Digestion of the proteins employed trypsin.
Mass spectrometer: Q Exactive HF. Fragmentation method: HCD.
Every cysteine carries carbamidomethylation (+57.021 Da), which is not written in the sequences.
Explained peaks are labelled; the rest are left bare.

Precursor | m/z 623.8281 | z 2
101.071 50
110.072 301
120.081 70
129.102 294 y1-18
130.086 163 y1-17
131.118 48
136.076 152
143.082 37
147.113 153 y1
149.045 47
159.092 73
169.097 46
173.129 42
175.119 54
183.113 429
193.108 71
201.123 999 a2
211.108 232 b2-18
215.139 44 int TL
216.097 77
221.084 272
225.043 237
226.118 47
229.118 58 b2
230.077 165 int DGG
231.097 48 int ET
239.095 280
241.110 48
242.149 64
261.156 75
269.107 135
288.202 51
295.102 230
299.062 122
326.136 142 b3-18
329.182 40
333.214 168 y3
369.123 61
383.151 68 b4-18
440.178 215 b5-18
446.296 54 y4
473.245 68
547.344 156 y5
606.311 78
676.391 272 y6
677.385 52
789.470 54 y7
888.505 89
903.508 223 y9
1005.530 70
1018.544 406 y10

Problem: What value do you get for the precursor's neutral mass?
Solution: Taking the proton mass 1.00728 off the m/z and then multiplying by 2 gives 1245.642 Da.

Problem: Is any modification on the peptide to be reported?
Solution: Negative.

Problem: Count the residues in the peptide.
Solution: Number of residues: 12.

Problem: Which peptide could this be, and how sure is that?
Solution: EVDGGLETLSVK (almost certain)

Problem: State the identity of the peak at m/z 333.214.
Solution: The annotation at m/z 333.214 is y3, which stands for the last 3 residues (SVK), charge 1+.

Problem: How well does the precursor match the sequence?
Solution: The computed m/z is 623.8299; the error is therefore -2.9 ppm.